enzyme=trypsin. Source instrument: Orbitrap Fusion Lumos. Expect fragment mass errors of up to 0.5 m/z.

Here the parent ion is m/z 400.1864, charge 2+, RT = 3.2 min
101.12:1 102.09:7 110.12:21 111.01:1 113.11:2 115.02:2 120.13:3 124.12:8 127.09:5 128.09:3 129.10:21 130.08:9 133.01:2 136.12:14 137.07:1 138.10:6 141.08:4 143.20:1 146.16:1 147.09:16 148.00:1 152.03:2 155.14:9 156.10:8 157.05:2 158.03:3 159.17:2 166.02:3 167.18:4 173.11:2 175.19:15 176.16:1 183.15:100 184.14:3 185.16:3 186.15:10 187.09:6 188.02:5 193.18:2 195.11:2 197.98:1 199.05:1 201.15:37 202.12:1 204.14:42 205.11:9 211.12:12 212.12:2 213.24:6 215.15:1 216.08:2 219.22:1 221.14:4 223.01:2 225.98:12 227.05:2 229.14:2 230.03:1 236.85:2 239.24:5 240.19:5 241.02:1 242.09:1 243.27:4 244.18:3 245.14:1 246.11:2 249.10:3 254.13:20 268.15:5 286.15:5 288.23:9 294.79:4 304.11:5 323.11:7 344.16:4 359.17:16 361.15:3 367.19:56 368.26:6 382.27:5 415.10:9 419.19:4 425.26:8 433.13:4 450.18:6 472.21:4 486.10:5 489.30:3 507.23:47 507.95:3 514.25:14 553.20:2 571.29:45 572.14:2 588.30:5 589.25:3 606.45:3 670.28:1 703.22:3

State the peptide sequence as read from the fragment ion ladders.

Precursor: m/z 400.1864; charge: 2+; neutral mass: 798.358 Da.

y series, read from the C-terminus, beginning at water plus a proton (19.018):
y1 147.09: +128.07 = K/Q
y2 204.14: +57.05 = G
y3 367.19: +163.05 = Y
y4 514.25: +147.06 = a mass that would fit F, or M(+15.99)
y5 571.29: +57.04 = G
Step from the final y ion to the whole peptide (MH+): 228.08 = perhaps D + L/I, or E + V, or M + P, or N + N (order unknown)

Series: b; read from: N-terminus; start: a proton (1.007):
b? 286.15: +285.14 = perhaps E + R, or V + W (order unknown)
b? 433.13: +146.98 = a mass that would fit F, or M(+15.99)
Last b ion to MH+ minus water: 348.22 = a gap (residues unknown)

Sequence with mass gaps: [gap 228.08]G[gap 146.98]YG(K/Q).

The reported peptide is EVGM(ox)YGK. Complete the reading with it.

The gap of 228.08 is EV, calculated 228.111.
The gap of 146.98 is M(ox), calculated 147.035.
The peptide's calculated mass is 798.358 Da.

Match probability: 0.99
Fragment annotation: 102.09 is a1, 129.10 is y1-18, 136.12 is immonium Y, 147.09 is y1, 186.15 is y2-18, 201.15 is a2, 204.14 is y2, 211.12 is b2-18, 268.15 is b3-18, 286.15 is b3, 367.19 is y3, 368.26 is y3+i, 415.10 is b4-18, 433.13 is b4, 514.25 is y4, 571.29 is y5, 572.14 is y5+i